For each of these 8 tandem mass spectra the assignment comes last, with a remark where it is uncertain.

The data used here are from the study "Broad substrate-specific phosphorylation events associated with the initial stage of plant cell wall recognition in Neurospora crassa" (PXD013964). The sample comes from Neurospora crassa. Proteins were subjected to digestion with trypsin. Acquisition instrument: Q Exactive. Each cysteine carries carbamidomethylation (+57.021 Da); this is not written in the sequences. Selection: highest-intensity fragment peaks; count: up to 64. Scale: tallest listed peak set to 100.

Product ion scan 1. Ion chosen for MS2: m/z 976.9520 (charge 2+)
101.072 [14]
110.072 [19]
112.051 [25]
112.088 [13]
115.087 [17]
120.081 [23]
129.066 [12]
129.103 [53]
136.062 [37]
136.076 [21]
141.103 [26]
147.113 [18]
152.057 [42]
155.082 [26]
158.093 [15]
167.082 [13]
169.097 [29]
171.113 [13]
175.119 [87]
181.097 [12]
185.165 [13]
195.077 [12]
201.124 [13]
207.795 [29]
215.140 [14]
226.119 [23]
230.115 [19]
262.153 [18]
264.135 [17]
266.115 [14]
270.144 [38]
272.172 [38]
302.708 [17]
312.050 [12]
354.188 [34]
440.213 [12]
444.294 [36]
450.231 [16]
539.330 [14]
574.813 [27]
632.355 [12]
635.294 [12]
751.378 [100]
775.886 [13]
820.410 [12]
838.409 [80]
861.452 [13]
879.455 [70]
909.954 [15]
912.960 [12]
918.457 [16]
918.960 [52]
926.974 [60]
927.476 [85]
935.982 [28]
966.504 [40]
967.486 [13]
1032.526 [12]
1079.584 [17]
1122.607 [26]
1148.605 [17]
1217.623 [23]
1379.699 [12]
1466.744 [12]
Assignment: SSLTSGSSS(ph)IKSPGFSTSR
Reliability: probable, 90%
Peaks accounted for: 751.378 (y7), 175.119 (y1), 838.409 (y8), 966.504 (y9), 270.144 (b3-H2O), 574.813 (y11-H3PO4^2), 120.081 (immonium F), 262.153 (y2), 1079.584 (y10), 1148.605 (y11-H3PO4), 450.231 (y4), 158.093 (y1-NH3), 112.088 (immonium R-NH3), 820.410 (y8-H2O), 1466.744 (y15-H3PO4), 1379.699 (y14-H3PO4)

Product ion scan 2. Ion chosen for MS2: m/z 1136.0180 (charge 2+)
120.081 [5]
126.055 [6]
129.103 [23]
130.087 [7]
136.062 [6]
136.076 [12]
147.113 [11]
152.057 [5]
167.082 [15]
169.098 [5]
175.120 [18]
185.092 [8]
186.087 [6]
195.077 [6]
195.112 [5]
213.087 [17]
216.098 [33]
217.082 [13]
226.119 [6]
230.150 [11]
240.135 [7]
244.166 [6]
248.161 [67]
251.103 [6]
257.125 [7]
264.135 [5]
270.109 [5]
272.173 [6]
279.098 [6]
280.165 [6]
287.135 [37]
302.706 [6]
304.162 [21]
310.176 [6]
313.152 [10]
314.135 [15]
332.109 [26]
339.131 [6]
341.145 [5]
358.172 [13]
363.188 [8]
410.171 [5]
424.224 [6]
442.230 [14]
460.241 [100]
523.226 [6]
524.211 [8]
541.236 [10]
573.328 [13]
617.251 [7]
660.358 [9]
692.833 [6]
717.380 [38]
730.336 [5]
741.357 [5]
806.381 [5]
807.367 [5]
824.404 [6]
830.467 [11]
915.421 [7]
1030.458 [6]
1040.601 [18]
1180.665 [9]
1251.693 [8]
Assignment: TNAANS(ph)PSVAAS(ph)PLLGSLPDTK
Reliability: likely, 80%
Also possible: TNAANSPS(ph)VAAS(ph)PLLGSLPDTK (unlikely, 15%)
The doubt is over which residue is modified.
Peaks accounted for (best match): 460.241 (y4), 248.161 (y2), 717.380 (y7), 287.135 (b3), 216.098 (b2), 129.103 (y1-H2O), 1040.601 (y10), 213.087 (internal PD), 314.135 (internal PDT), 167.082 (internal PS-H2O), 442.230 (y4-H2O), 358.172 (b4), 217.082 (internal DT), 573.328 (y5), 830.467 (y8), 147.113 (y1), 230.150 (y2-H2O), 541.236 (b6-H3PO4), 660.358 (y6), 1180.665 (y12-H3PO4), 1251.693 (y13-H3PO4), 185.092 (internal PS), 363.188 (y3), 130.087 (y1-NH3), 257.125 (internal NAA), 186.087 (internal NA), 341.145 (b4-NH3), 270.109 (b3-NH3)

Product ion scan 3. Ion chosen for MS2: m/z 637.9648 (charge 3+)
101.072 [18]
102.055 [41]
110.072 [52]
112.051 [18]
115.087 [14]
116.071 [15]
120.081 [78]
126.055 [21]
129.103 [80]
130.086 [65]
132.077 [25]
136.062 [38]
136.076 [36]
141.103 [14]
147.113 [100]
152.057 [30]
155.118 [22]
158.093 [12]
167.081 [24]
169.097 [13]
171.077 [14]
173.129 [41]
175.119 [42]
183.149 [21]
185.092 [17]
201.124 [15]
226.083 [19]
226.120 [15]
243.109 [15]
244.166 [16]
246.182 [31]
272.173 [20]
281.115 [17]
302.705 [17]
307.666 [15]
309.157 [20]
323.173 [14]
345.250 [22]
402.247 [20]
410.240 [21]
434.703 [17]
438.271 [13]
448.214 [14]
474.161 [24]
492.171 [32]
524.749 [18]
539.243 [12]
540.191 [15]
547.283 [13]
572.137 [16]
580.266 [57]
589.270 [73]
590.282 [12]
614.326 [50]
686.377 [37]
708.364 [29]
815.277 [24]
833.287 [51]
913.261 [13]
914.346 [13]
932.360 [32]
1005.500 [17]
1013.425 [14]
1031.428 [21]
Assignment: SLNATTGIGS(ph)PNTAVGSER
Reliability: unlikely, 35%
Also possible: SLNATTGIGSPNT(ph)AVGSER (unlikely, 15%); SLNAT(ph)TGIGSPNTAVGSER (unlikely, 5%); another sequence or form (possible, 45%)
The doubt is over which residue is modified.
Peaks accounted for (best match): 175.119 (y1), 173.129 (a2), 102.055 (immonium E), 201.124 (b2), 448.214 (y4), 547.283 (y5), 158.093 (y1-NH3)

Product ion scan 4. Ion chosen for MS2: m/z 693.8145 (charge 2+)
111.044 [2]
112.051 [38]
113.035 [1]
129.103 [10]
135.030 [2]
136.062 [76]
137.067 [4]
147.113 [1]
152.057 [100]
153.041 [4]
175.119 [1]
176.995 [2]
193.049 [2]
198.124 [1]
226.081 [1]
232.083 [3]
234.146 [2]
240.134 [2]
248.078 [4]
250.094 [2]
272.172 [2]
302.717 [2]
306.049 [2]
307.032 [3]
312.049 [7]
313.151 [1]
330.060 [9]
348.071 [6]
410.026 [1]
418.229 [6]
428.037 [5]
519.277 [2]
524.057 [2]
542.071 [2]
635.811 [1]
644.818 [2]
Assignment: KS(ph)DVSEAATPSSK
Reliability: possible, 55%
Also possible: KSDVS(ph)EAATPSSK (unlikely, 30%); another sequence or form (unlikely, 15%)
The doubt is over which residue is modified.
Peaks accounted for (best match): 129.103 (y1-H2O), 418.229 (y4), 234.146 (y2), 644.818 (parent-H3PO4^2), 519.277 (y5), 198.124 (b2-H3PO4), 147.113 (y1), 313.151 (b3-H3PO4)

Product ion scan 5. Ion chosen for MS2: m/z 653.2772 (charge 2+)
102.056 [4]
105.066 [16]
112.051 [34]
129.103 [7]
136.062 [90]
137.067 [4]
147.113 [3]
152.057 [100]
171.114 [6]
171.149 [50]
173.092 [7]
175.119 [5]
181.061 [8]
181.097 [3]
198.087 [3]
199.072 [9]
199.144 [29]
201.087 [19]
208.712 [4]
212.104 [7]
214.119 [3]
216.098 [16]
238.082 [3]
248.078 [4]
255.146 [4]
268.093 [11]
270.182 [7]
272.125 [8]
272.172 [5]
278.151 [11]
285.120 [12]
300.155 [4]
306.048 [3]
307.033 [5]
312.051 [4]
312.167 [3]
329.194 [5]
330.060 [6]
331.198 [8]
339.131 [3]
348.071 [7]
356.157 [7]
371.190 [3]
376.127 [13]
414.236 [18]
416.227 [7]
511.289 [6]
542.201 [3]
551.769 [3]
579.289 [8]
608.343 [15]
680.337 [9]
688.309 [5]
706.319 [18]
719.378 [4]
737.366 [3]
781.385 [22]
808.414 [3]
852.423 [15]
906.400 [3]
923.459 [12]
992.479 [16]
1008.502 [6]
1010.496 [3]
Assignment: SQS(ph)AATTYSGPR
Reliability: confident, 99%
Peaks accounted for: 781.385 (y7), 216.098 (b2), 992.479 (y10-H3PO4), 852.423 (y8), 285.120 (b3-H3PO4), 923.459 (y9), 680.337 (y6), 199.072 (b2-NH3), 579.289 (y5), 416.227 (y4), 356.157 (b4-H3PO4), 175.119 (y1), 272.172 (y2), 329.194 (y3), 255.146 (y2-NH3), 312.167 (y3-NH3), 198.087 (b2-H2O)

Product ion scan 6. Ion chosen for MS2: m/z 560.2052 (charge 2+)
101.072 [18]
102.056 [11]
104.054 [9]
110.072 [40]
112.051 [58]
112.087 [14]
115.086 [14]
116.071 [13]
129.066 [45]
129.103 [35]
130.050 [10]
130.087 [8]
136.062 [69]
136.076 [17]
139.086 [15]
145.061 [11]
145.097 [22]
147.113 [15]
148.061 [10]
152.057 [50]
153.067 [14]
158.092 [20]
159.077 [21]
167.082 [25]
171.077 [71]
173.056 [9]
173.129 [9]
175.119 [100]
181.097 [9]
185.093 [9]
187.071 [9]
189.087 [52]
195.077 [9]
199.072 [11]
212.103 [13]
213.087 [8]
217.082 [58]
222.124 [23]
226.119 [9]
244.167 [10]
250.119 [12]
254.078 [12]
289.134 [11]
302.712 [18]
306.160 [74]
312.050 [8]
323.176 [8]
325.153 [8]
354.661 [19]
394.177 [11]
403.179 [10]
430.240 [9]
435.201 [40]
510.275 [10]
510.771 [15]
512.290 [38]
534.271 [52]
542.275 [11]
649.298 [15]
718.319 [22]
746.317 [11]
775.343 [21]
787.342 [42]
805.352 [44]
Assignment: TDSS(ph)DVEMR
Reliability: probable, 90%
Also possible: TDS(ph)SDVEMR (unlikely, 10%)
The doubt is over which residue is modified.
Peaks accounted for (best match): 175.119 (y1), 306.160 (y2), 217.082 (b2), 189.087 (a2), 534.271 (y4), 805.352 (y7-H3PO4), 435.201 (y3), 718.319 (y6-H3PO4), 158.092 (y1-NH3), 649.298 (y5), 112.087 (immonium R-NH3), 199.072 (b2-H2O), 289.134 (y2-NH3), 102.056 (immonium E), 403.179 (y7-H3PO4^2), 104.054 (immonium M), 325.153 (y5^2)

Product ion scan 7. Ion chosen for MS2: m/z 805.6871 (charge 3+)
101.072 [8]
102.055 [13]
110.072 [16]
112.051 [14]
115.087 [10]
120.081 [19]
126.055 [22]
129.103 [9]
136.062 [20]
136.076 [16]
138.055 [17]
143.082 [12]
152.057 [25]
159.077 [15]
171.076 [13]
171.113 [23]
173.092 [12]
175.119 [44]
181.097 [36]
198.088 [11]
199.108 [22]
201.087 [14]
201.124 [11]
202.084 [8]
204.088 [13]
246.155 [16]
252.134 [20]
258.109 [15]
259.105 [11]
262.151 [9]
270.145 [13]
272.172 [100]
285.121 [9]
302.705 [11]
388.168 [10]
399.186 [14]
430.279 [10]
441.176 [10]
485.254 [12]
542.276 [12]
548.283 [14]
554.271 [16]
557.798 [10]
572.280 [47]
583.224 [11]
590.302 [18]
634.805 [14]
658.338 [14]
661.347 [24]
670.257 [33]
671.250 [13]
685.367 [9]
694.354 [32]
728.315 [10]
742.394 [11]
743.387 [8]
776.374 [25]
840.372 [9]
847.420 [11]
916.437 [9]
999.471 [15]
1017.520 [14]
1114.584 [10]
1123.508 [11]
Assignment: GSANGEDISTVPTATS(ph)ADACALAR
Reliability: likely, 65%
Also possible: GSANGEDISTVPTAT(ph)SADACALAR (unlikely, 10%); another sequence or form (unlikely, 25%)
The doubt is over which residue is modified.
Peaks accounted for (best match): 175.119 (y1), 776.374 (y7), 661.347 (y6), 590.302 (y5), 246.155 (y2), 102.055 (immonium E), 198.088 (b3-H2O), 847.420 (y8), 430.279 (y4), 916.437 (y9-H3PO4)

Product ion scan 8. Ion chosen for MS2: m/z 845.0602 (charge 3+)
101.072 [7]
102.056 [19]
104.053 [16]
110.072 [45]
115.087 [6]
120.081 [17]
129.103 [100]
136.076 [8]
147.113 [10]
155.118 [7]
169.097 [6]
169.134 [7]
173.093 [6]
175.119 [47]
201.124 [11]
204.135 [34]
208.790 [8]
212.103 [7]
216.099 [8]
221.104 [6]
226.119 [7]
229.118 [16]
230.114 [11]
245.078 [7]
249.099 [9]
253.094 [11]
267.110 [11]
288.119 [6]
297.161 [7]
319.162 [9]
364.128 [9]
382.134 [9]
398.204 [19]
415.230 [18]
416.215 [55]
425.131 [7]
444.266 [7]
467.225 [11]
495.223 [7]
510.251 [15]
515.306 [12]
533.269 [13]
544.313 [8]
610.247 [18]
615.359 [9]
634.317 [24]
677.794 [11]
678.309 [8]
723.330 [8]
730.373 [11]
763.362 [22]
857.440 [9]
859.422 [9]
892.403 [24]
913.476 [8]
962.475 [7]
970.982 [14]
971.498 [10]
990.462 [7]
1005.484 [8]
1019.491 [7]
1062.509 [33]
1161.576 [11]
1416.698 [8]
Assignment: IDEHDIARS(ph)PGTVGLEETGSVDR
Reliability: confident, 98%
Peaks accounted for: 175.119 (y1), 110.072 (immonium H), 1062.509 (y10), 634.317 (y6), 892.403 (y8), 763.362 (y7), 102.056 (immonium E), 610.247 (b5), 229.118 (b2), 510.251 (b9-H3PO4^2), 970.982 (y19-H3PO4^2), 533.269 (y5), 467.225 (b8-NH3^2), 201.124 (a2), 267.110 (internal EH), 677.794 (b12-H2O^2), 1161.576 (y11), 253.094 (internal HD), 230.114 (y4-NH3^2), 382.134 (internal DEH), 249.099 (internal EH-H2O), 364.128 (internal DEH-H2O), 1005.484 (y9), 723.330 (b6), 913.476 (y18-H3PO4^2), 1416.698 (y14), 245.078 (internal DE), 1019.491 (b9-H3PO4), 495.223 (b4), 288.119 (internal ETG)